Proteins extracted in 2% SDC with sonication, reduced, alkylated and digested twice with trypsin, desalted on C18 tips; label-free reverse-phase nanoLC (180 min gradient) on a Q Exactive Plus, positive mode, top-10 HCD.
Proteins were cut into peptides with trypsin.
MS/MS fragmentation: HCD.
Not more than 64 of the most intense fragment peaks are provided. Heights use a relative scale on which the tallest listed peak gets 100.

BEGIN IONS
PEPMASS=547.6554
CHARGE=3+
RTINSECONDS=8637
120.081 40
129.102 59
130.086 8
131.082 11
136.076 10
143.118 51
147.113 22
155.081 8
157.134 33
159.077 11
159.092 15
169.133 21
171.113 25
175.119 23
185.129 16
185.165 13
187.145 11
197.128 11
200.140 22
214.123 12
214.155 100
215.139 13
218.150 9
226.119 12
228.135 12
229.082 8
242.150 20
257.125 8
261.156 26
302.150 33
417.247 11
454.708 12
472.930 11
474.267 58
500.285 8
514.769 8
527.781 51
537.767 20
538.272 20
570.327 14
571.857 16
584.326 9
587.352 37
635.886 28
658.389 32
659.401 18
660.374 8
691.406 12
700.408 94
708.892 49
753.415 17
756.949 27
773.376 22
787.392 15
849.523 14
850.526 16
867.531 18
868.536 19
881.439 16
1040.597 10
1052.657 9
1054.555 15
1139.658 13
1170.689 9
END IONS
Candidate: (+57.02)-ALEQGLRPIVFVNK
Assignment confidence: 0.35
Lower-ranked matches: nothing close
Precursor neutral mass: 1639.944 Da
Assignments:
| m/z | ion |
|---|---|
| 120.08 | F immonium |
| 129.10 | y1-H2O |
| 130.09 | y1-NH3 |
| 131.08 | y2++ |
| 147.11 | y1 |
| 214.16 | a2 |
| 242.15 | b2 |
| 261.16 | y2 |
| 571.86 | y10++ |
| 635.89 | y11++ |
| 691.41 | y12-H2O++ |
| 700.41 | y12++ |
| 756.95 | y13++ |